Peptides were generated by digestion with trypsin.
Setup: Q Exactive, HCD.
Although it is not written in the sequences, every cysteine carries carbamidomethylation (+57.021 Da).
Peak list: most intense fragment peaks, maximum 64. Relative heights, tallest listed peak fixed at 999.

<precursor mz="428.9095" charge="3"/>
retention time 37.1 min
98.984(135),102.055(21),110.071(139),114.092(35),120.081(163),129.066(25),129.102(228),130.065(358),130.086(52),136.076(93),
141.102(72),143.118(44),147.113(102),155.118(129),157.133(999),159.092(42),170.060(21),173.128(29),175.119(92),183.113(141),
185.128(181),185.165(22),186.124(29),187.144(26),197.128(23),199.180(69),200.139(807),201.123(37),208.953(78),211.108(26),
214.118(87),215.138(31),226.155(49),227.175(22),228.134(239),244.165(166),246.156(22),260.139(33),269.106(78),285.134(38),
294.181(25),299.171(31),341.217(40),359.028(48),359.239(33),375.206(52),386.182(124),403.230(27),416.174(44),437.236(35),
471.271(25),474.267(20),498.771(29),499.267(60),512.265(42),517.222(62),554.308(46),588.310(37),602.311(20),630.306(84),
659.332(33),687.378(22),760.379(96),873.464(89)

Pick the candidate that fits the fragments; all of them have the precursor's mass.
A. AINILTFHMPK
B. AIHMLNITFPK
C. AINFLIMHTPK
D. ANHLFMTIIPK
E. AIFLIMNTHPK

Choose A, AINILTFHMPK. How many b and y ions does each candidate match? 10 for A, 3 for B, 4 for C, 2 for D and 3 for E.

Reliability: 0.99
Fragment matches:
110.07	imm(H)
120.08	imm(F)
129.10	y1-18
130.09	y1-17
147.11	y1
157.13	a2
185.13	b2
226.16	y2-18
244.17	y2
299.17	b3
341.22	internal INI
375.21	y3
386.18	internal TFH
416.17	internal FHM
437.24	y7^2+
499.27	internal LTFH
512.27	y4
517.22	internal TFHM
659.33	y5
760.38	y6
873.46	y7